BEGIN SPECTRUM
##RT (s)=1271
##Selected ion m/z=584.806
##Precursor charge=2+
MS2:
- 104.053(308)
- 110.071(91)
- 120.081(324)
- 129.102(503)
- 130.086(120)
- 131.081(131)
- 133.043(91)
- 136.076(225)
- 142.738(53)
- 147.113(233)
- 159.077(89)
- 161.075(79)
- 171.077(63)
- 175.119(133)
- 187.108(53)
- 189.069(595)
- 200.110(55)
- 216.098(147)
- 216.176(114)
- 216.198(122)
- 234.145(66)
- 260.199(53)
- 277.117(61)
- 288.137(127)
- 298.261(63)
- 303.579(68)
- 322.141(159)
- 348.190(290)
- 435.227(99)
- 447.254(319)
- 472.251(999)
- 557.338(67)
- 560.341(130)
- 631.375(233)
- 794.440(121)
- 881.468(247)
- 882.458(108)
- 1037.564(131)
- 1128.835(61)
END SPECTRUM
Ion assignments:
| m/z | ion |
|---|---|
| 147.113 | y1 +K |
| 234.145 | y2 +S |
| 348.190 | y3 +N |
| 447.254 | y4 +V |
| 560.341 | y5 +I |
| 631.375 | y6 +A |
| 794.440 | y7 +Y |
| 881.468 | y8 +S |
| 1037.564 | y10 +GV |
| 189.069 | b2 +MG |
| 288.137 | b3 +V |
| 129.102 | y1-H2O |
| 130.086 | y1-NH3 |
| 161.075 | a2 |
| 187.108 | int. VS |
| 322.141 | int. SYA |
| 435.227 | int. SYAI |
| 104.053 | imm M |
| 136.076 | imm Y |
Ranking:
#1 MGVSYAIVNSK (confidence 99%)
Formula: C51H85N13O16S
Calculated mass: 1167.5958 Da
Backbone bonds with an ion: 10 of 10
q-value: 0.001
Order not shown by the fragments: none

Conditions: The sample was taken from Anncaliia algerae. Conditions of this sample: material: purified polar tubes from germinated spores; extract: 2.5% SDS extract. Protease used: trypsin. Instrument and fragmentation method: Q Exactive HF, HCD.